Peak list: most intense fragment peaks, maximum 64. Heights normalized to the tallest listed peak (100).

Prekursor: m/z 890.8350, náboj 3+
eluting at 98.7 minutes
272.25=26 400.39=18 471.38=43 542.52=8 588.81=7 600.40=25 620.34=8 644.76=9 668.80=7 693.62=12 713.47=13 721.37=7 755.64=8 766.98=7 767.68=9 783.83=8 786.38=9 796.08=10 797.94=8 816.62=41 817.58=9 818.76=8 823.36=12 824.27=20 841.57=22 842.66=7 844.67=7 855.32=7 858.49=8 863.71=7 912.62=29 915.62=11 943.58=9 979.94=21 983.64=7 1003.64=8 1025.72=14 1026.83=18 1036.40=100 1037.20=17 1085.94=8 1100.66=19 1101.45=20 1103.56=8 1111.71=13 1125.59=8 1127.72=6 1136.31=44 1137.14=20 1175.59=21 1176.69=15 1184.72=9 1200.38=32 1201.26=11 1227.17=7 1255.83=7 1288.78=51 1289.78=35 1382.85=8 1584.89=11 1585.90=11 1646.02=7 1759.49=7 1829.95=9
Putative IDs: {"(+304.21)-VGAGNLPDFLPFLLAQIEAQPR": 0.99}
PTMs: an iTRAQ 8-plex tag on the N-terminus; Chemical formula: C117[13C]7H196N31[15N]O33; Calculated monoisotopic mass: 2669.4848 Da; Mass error: -0.6 ppm; Explained intensity: 62%; Backbone bonds with an ion: 13 of 21; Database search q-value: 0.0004; Protein: Cullin-associated NEDD8-dissociated protein 2 (Cand2, Q9R0L4); Measured neutral mass: 2669.483 Da; Residues the ladder does not order: V1-L6, P7-F9, P21-R22
Matched peaks:
272.25=26 [y2] 400.39=18 [y3] 471.38=43 [y4] 542.52=8 [?] 588.81=7 [?] 600.40=25 [y5] 620.34=8 [?] 644.76=9 [?] 668.80=7 [?] 693.62=12 [b11(2+)] 713.47=13 [y6] 721.37=7 [?] 755.64=8 [?] 766.98=7 [b12(2+)] 767.68=9 [?] 783.83=8 [?] 786.38=9 [?] 796.08=10 [?] 797.94=8 [?] 816.62=41 [b6] 817.58=9 [b6 M+1] 818.76=8 [?] 823.36=12 [?] 824.27=20 [?] 841.57=22 [y7] 842.66=7 [y7 M+1] 844.67=7 [?] 855.32=7 [?] 858.49=8 [?] 863.71=7 [?] 912.62=29 [y8] 915.62=11 [b15(2+)] 943.58=9 [?] 979.94=21 [b16(2+)] 983.64=7 [?] 1003.64=8 [?] 1025.72=14 [y9] 1026.83=18 [?] 1036.40=100 [b17(2+)] 1037.20=17 [?] 1085.94=8 [?] 1100.66=19 [b18(2+)] 1101.45=20 [?] 1103.56=8 [?] 1111.71=13 [?] 1125.59=8 [?] 1127.72=6 [?] 1136.31=44 [b19(2+)] 1137.14=20 [?] 1175.59=21 [b9] 1176.69=15 [b9 M+1] 1184.72=9 [?] 1200.38=32 [b20(2+)] 1201.26=11 [?] 1227.17=7 [?] 1255.83=7 [?] 1288.78=51 [b10] 1289.78=35 [b10 M+1] 1382.85=8 [y12] 1584.89=11 [?] 1585.90=11 [?] 1646.02=7 [b13] 1759.49=7 [?] 1829.95=9 [?]

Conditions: The material is from Rattus rattus. Conditions of this sample: material: INS-1E insulinoma cells; strain: INS-1E. Protease for the digest: trypsin. Tandem mass spectra were obtained on LTQ Orbitrap Velos by means of CID fragmentation. Fragment masses are of low resolution, good to about 0.5 m/z.